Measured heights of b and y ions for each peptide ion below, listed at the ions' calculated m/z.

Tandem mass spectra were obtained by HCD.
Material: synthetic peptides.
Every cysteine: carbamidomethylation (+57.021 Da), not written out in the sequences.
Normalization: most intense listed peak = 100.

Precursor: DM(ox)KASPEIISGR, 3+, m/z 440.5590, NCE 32
175.1190 14 y1
216.6319 2 y4(2+)
232.1404 8 y2
263.0696 7 b2
319.1725 82 y3
323.6469 5 b6(2+)
386.2216 3 y7(2+)
388.1682 2 b7(2+)
391.1646 3 b3
432.2565 100 y4
462.2017 7 b4
529.3036 8 y10(2+)
545.3406 45 y5
549.2337 17 b5
646.2865 1 b6
674.3832 9 y6
771.4359 2 y7
775.3291 23 b7
888.4131 6 b8
929.5051 1 y9

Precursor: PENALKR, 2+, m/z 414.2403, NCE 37
175.1190 80 y1
227.1026 28 b2
303.2139 12 y2
341.1456 12 b3
412.1827 7 b4
416.2980 18 y3
487.3351 21 y4
601.3780 96 y5
730.4206 100 y6

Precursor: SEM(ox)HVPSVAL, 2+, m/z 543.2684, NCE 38
132.1019 58 y1
203.1390 41 y2
217.0819 4 b2
300.6259 1 b5(2+)
302.2074 1 y3
349.1523 3 b6(2+)
364.1173 7 b3
392.6683 3 b7(2+)
486.2922 2 y5
501.1762 60 b4
600.2446 100 b5
697.2974 3 b6
784.3294 19 b7
883.3978 5 b8
954.4349 2 b9